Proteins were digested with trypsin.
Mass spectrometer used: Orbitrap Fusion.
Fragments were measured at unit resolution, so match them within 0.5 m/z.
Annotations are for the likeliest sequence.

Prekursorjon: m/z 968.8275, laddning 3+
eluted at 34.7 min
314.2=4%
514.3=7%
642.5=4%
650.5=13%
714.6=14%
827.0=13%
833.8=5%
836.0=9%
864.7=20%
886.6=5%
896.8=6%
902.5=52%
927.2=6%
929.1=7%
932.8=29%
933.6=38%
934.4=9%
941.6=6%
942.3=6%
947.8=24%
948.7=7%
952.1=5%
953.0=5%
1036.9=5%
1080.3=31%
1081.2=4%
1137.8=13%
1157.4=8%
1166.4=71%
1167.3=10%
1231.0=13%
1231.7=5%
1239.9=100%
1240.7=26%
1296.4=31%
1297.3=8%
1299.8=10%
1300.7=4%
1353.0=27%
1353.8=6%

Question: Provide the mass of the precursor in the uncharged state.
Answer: 2903.461 Da, from (m/z − 1.00728) × 3.

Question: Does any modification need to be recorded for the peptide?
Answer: Modifications to report: none.

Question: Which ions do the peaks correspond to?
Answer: 1239.9 y21^2, 1166.4 y20^2, 902.5 y23^3, 1296.4 y22^2, 1080.3 y18^2, 1353.0 y23^2, 864.7 y22^3, 714.6 y12^2, 1137.8 y19^2, 827.0 y21^3 or y14-18^2, 650.5 y11^2, 1231.0 y21-18^2 or y21-17^2, 1299.8 y11, 836.0 y14^2, 1157.4 y20-18^2 or y20-17^2, 514.3 y4, 929.1 y15^2, 1036.9 y17^2, 886.6 y7, 314.2 b3, 642.5 y5, 1300.7 y11 13C

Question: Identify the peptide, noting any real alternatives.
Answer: TVLIFGDSNTWGWKPSNDMIKPLER
Certainty: 99%

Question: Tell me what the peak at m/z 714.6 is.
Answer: m/z 714.6 corresponds to y12^2, i.e. the last 12 residues (KPSNDMIKPLER), charge 2+.